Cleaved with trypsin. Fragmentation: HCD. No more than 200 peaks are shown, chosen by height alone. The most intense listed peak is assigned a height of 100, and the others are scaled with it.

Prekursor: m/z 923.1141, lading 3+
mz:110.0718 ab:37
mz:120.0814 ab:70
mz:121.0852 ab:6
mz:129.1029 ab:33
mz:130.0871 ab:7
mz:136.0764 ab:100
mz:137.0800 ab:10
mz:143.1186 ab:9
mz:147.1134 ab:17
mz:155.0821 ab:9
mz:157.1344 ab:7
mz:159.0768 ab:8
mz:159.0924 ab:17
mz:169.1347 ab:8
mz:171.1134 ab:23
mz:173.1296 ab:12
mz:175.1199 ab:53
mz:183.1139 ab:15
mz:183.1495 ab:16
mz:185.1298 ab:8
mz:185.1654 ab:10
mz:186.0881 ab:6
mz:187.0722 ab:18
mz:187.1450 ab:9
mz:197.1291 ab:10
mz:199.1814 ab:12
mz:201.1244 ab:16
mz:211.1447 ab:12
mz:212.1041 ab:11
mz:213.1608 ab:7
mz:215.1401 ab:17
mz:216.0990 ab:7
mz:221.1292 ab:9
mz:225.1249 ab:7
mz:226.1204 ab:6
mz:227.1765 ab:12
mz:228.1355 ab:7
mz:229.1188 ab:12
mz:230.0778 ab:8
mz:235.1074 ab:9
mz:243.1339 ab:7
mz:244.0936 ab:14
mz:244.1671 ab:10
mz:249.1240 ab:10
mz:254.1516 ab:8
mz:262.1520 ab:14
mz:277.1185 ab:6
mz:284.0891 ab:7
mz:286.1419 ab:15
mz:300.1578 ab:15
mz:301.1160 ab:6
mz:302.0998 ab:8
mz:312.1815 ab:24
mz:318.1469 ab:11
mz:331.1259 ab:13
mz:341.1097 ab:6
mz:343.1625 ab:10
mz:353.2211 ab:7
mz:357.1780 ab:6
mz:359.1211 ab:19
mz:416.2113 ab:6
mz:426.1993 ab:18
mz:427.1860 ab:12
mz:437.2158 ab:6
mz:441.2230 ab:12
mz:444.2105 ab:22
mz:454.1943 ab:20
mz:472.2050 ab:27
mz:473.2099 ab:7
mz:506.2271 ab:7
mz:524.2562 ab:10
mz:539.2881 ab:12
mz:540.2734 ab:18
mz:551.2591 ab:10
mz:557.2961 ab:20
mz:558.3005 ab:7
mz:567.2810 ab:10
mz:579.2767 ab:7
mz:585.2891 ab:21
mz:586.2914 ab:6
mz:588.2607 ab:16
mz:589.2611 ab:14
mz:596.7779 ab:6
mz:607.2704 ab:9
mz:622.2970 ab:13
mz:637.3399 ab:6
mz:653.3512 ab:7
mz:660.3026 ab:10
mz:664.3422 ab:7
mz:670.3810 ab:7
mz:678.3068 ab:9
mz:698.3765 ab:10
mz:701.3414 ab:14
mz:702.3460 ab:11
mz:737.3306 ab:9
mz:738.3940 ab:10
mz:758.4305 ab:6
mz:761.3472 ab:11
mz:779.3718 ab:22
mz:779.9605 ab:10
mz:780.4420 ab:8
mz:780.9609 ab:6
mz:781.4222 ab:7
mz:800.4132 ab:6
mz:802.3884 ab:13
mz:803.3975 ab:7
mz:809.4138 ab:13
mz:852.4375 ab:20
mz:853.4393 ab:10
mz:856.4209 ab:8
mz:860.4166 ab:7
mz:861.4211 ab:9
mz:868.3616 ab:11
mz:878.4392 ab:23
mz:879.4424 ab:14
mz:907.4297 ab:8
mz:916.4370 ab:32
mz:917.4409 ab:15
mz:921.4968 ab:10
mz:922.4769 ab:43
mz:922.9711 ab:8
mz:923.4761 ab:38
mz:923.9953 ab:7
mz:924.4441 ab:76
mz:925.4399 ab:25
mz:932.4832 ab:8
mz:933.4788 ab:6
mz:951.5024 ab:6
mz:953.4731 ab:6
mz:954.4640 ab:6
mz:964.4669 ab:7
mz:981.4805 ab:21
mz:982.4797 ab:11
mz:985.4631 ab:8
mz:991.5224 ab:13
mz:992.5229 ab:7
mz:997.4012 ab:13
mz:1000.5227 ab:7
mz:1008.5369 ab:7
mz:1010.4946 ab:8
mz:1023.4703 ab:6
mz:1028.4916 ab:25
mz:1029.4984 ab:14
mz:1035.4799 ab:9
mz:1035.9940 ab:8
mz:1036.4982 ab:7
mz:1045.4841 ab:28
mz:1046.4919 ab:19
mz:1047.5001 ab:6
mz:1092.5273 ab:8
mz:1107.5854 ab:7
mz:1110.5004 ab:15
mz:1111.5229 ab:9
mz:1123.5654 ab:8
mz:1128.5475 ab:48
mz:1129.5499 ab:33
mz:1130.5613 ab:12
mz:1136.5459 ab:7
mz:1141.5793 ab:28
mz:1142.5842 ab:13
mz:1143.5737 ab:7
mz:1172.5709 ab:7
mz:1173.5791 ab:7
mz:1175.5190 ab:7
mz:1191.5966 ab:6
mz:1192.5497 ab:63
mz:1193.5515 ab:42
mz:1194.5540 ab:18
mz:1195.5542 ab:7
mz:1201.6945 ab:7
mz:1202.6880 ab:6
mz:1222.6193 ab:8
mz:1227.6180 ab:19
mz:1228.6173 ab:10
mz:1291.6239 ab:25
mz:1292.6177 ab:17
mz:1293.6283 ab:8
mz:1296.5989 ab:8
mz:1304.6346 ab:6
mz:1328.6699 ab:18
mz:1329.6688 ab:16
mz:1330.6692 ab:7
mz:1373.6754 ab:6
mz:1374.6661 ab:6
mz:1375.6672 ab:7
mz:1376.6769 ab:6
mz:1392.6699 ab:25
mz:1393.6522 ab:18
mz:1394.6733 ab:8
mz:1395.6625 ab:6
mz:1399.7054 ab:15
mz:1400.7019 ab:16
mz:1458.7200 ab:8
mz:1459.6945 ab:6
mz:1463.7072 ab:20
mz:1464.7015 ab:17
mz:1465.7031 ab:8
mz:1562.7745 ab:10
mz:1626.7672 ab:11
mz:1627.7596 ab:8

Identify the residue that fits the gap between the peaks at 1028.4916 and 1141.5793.
With a residue mass of 113.0841, leucine or isoleucine (L/I) matches the gap of 113.0877.

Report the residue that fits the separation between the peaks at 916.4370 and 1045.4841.
The gap comes to 129.0471. The residue that fits is glutamate (E), residue mass 129.0426.

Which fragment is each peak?
m/z 110.07: immonium H
m/z 120.08: immonium F
m/z 121.09: immonium F+i
m/z 136.08: immonium Y
m/z 137.08: immonium Y+i
m/z 143.12: a2
m/z 159.08: int(TG)
m/z 171.11: b2
m/z 173.13: int(TV-CO)
m/z 175.12: y1
m/z 183.11: int(TV-H2O)
m/z 187.07: int(GE)
m/z 187.15: int(LT-CO)
m/z 197.13: int(LT-H2O)
m/z 199.18: int(LL-CO)
m/z 201.12: int(TV)
m/z 215.14: int(LT)
m/z 216.10: int(NT)
m/z 227.18: int(LL)
m/z 229.12: int(DL)
m/z 230.08: int(GGD)
m/z 235.11: int(YA)
m/z 244.09: int(EN)
m/z 249.12: int(FE-CO)
m/z 277.12: int(FE)
m/z 284.09: int(EGD-H2O)
m/z 286.14: int(GDL)
m/z 300.16: b3
m/z 302.10: int(EGD)
m/z 312.18: y2
m/z 331.13: int(TGGD)
m/z 343.16: int(GGDL)
m/z 357.18: b4
m/z 359.12: int(GEGD)
m/z 441.22: y3
m/z 444.21: a5
m/z 454.19: b5-H2O
m/z 472.21: b5
m/z 473.21: b5+i
m/z 557.30: a6
m/z 558.30: a6+i
m/z 567.28: b6-H2O
m/z 585.29: b6
m/z 586.29: b6+i
m/z 588.26: y4
m/z 596.78: y9(2+)
m/z 670.38: a7
m/z 698.38: b7
m/z 701.34: y5
m/z 702.35: y5+i
m/z 738.39: y6-CH4SO
m/z 781.42: b8-H2O
m/z 802.39: y6
m/z 803.40: y6+i
m/z 852.44: y7-CH4SO
m/z 853.44: y7-CH4SO+i
m/z 861.42: y14-H2O(2+)
m/z 916.44: y7
m/z 917.44: y7+i
m/z 981.48: y8-CH4SO
m/z 982.48: y8-CH4SO+i
m/z 1010.49: b11-H2O
m/z 1028.49: b11
m/z 1029.50: b11+i
m/z 1035.48: y18(2+)
m/z 1045.48: y8
m/z 1046.49: y8+i
m/z 1047.50: y8+2i
m/z 1123.57: b12-H2O
m/z 1128.55: y9-CH4SO
m/z 1129.55: y9-CH4SO+i
m/z 1130.56: y9-CH4SO+2i
m/z 1141.58: b12
m/z 1142.58: b12+i
m/z 1175.52: y9-NH3
m/z 1192.55: y9
m/z 1193.55: y9+i
m/z 1194.55: y9+2i
m/z 1195.55: y9+3i
m/z 1227.62: y10-CH4SO
m/z 1228.62: y10-CH4SO+i
m/z 1291.62: y10
m/z 1292.62: y10+i
m/z 1293.63: y10+2i
m/z 1304.63: b13
m/z 1328.67: y11-CH4SO
m/z 1329.67: y11-CH4SO+i
m/z 1330.67: y11-CH4SO+2i
m/z 1375.67: b14
m/z 1376.68: b14+i
m/z 1392.67: y11
m/z 1399.71: y12-CH4SO
m/z 1400.70: y12-CH4SO+i
m/z 1458.72: b15-H2O
m/z 1463.71: y12
m/z 1464.70: y12+i
m/z 1465.70: y12+2i
m/z 1562.77: y13-CH4SO
m/z 1626.77: y13
m/z 1627.76: y13+i

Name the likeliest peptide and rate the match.
IGEGDLLTGGDLYATVFENTLM[+15.9949]EHR
Est. probability: 0.99